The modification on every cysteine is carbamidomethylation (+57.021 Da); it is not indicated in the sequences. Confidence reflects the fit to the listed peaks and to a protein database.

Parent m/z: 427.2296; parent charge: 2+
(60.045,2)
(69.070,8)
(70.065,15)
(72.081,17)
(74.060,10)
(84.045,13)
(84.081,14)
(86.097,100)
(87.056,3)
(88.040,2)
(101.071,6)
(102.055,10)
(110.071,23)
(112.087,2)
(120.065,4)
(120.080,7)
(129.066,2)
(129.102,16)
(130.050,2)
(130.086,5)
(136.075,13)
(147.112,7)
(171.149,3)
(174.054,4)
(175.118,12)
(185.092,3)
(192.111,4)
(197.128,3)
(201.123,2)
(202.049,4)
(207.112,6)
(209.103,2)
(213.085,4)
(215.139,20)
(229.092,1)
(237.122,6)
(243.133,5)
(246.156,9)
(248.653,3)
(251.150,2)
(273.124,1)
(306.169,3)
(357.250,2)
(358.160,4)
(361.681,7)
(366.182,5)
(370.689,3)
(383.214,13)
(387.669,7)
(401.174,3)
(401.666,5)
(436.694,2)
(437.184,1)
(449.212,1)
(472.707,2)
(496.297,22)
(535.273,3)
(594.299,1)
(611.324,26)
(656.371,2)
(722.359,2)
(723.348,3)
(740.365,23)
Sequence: IEDLHAR 99%
Mods: none
Elemental formula: C36H60N12O12
Calculated mass: 852.4454 Da
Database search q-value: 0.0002
Protein: SPTA (MEDL_68691, A0A8S3VPY6)
Residues: 905-911
Stretches of unproven order: none
Ion assignments:
| m/z | ion |
|---|---|
| 84.045 | imm(E-H2O) |
| 86.097 | imm(L/I) |
| 88.040 | imm(D) |
| 102.055 | imm(E) |
| 110.071 | imm(H) |
| 112.087 | imm(R-NH3) |
| 175.118 | y(1) |
| 209.103 | internal HA |
| 215.139 | a(2) |
| 243.133 | b(2) |
| 246.156 | y(2) |
| 248.653 | y(4) 2+ |
| 251.150 | internal LH |
| 306.169 | y(5) 2+ |
| 358.160 | b(3) |
| 361.681 | y(6)-H2O 2+ |
| 370.689 | y(6) 2+ |
| 383.214 | y(3) |
| 496.297 | y(4) |
| 594.299 | y(5)-NH3 |
| 611.324 | y(5) |
| 722.359 | y(6)-H2O |
| 740.365 | y(6) |

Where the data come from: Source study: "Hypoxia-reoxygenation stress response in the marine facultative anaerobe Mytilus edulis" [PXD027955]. Taxon: Mytilus edulis. Conditions of this sample: material: digestive gland mitochondria; extract: phosphoprotein enrichment; treatment: normoxic control. Digestion of the proteins employed trypsin. Instrument for these spectra: Q Exactive.